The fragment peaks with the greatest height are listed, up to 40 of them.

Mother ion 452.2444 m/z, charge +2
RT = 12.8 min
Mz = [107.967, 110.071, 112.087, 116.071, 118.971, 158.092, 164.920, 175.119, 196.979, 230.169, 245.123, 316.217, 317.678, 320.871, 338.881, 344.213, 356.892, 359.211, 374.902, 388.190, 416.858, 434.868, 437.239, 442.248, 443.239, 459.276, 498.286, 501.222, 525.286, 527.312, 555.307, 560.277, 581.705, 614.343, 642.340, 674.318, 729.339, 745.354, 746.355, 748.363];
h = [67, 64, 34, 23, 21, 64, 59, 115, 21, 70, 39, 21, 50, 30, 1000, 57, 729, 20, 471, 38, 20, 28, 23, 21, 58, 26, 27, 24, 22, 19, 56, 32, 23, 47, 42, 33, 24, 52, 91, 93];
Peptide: [+229.1629]-GGPGGSSR (90%)
Calculated mass: 902.4773 Da; Precursor mass error: -3.4 ppm; Bonds covered: 5 of 7; Protein match: Tapasin (Tapbp, Q9R233)
Labelled peaks: 175.119 [y1], 230.169 [cleaved tag], 158.092 [y1-NH3], 443.239 [p-H2O^2+], 344.213 [b2], 555.307 [b5], 614.343 [a6], 642.340 [b6], 245.123 [y2-NH3], 388.190 [y4-H2O], 112.087 [imm. R-NH3], 560.277 [y6], 498.286 [b4], 316.217 [a2], 527.312 [a5]

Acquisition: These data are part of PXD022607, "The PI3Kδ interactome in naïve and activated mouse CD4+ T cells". organism=Mus musculus. Conditions of this sample: material: CD4+ T cell blasts; extract: streptavidin affinity purification; mixed: p110δ-AviTag vs control pull-down, unstimulated vs TCR-stimulated. Proteolysis: trypsin. Measured on Q Exactive Plus (HCD).